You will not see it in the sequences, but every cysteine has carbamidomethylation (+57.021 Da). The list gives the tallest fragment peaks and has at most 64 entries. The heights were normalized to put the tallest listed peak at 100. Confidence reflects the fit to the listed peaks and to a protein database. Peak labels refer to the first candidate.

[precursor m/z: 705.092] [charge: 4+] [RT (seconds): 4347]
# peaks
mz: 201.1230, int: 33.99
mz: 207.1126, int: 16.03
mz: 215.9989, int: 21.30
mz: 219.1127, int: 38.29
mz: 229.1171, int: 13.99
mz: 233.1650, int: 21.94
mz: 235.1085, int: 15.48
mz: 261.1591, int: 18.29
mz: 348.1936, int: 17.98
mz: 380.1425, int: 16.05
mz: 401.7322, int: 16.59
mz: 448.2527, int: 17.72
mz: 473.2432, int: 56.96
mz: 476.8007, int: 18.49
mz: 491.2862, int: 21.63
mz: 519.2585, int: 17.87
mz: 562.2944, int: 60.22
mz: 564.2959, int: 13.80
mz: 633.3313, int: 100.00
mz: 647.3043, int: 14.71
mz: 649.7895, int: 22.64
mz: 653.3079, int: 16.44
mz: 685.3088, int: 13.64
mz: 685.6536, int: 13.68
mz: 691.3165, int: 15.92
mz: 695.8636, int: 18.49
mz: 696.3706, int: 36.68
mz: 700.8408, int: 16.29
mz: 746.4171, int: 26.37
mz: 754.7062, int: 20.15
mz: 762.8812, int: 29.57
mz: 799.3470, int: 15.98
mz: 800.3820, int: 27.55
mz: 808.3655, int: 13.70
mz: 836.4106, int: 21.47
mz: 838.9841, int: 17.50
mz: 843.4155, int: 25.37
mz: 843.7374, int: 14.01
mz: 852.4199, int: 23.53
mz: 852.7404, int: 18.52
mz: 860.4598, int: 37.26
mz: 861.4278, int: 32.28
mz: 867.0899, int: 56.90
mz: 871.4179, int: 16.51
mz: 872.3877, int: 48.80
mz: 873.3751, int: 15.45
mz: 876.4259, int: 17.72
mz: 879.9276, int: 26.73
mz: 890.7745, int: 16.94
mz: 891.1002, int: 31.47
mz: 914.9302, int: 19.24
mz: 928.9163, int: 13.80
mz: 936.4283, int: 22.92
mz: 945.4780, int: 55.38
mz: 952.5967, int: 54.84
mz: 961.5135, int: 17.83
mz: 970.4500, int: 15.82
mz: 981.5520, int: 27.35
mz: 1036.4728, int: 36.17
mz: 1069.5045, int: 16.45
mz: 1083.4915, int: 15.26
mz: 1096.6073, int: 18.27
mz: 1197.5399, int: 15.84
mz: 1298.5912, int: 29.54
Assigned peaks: y4 (448.25) | y5 +N (562.29) | y6 +A (633.33) | y7 +I (746.42) | y8 +N (860.46) | y9 +T (961.51) | y23 3+ (843.42) | y24 3+ +A (867.09) | y25 3+ +A (890.77) | b2 +FA (219.11) | b15 2+ (808.37) | b16 2+ +Q (872.39) | b17 2+ +I (928.92) | b19 2+ +TN (1036.47) | b15-H2O 2+ (799.35) | b18-H2O 2+ (970.45) | parent-NH3 4+ (700.84)
Proposed sequence: FAAEHTIFASNTSSLQITNIANATTR + a calcium ion in place of two protons (+37.947 Da) (site open) - 0.40
Observed mass: 2816.339 Da

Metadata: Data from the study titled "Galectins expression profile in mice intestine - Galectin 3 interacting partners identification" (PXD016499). The sample was obtained from Mus musculus. Digestion of the proteins employed trypsin. These are HCD spectra.